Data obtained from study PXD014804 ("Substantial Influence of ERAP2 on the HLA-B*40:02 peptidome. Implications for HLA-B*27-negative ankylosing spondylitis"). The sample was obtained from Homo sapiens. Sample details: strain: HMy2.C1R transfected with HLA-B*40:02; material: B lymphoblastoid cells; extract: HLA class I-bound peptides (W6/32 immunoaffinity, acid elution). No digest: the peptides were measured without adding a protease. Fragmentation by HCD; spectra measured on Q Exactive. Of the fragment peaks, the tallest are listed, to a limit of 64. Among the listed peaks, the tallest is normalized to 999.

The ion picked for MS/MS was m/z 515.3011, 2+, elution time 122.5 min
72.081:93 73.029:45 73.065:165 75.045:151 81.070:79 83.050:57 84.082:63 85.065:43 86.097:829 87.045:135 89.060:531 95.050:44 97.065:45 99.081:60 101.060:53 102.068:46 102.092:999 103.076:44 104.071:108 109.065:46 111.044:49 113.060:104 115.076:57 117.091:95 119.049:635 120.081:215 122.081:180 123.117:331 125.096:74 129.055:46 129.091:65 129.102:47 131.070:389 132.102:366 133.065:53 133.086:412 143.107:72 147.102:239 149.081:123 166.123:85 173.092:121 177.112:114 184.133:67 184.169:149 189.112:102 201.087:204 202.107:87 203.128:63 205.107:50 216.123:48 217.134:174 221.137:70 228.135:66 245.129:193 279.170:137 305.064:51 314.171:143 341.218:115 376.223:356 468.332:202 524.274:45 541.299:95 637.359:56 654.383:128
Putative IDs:
#1 AELLNIPFL (0.99)
Modified residues: none
Formula: C50H80N10O13
Precursor error: -2.9 ppm
Intensity explained: 28%
Bonds covered: 6 of 8
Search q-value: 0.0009
Protein's organism: Homo sapiens
Precursor neutral mass: 1028.588 Da
Order taken from the database: A1-E2, L4-N5
Annotated peaks:
m/z 86.097: Imm-L/I
m/z 120.081: Imm-F
m/z 132.102: y1
m/z 173.092: a2
m/z 201.087: b2
m/z 279.170: y2
m/z 314.171: b3
m/z 341.218: int(LLN)
m/z 376.223: y3
m/z 524.274: b5-NH3
m/z 541.299: b5
m/z 637.359: b6-NH3
m/z 654.383: b6